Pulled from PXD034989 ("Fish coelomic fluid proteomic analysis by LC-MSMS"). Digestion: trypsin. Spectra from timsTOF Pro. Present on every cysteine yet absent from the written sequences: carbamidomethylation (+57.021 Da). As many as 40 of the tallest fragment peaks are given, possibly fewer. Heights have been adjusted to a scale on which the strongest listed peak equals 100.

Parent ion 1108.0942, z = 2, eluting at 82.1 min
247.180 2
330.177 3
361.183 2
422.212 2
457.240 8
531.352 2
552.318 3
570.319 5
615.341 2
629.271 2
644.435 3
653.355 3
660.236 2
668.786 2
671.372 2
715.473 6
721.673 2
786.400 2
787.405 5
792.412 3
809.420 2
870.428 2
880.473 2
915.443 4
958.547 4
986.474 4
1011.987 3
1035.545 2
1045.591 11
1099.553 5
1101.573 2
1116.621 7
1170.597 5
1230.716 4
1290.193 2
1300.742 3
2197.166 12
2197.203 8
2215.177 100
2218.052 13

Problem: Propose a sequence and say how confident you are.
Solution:
1) TGAQVLTDEALASQDALTLAVK - 0.99

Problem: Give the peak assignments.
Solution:
b5 457.240
y5 531.352
b6-H2O 552.318
b6 570.319
y6 644.435
b7-H2O 653.355
b7 671.372
y7 715.473
b8 786.400
b9 915.443
y9 958.547
b10 986.474
y10 1045.591
b11 1099.553
y11 1116.621
b12 1170.597
y13 1300.742
prec 2215.177

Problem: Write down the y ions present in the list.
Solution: y5, y6, y7, y9, y10, y11 and y13.